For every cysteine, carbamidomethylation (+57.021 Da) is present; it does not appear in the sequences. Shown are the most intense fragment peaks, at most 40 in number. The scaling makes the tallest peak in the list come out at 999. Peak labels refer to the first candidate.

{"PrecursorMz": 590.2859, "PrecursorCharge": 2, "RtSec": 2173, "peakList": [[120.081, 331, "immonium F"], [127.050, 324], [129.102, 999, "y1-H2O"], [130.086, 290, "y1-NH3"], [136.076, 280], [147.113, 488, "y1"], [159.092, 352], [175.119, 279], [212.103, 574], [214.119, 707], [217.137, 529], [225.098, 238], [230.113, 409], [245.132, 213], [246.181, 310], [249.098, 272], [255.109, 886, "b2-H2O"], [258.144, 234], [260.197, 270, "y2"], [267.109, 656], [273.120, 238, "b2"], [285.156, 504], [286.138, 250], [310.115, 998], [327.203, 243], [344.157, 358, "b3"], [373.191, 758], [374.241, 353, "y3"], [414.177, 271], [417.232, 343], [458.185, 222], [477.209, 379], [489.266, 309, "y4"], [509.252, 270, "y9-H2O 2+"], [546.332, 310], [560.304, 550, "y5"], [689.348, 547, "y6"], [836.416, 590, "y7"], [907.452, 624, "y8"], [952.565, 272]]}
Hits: {"[Carbamyl]-TQAFEADNLK": "99%"}
PTMs: carbamylation on the N-terminus
Share of listed intensity explained: 42%
Stretches of unproven order: T1-Q2

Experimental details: The sample analysed here came from Homo sapiens. Conditions of this sample: clinical group: histologically normal; time: adult; material: monocytes; extract: basic reversed-phase peptide fractionation; method: basic reversed-phase fractionation, LTQ Orbitrap Elite; fraction: 15. Cleavage enzyme: trypsin. Fragmentation type: HCD.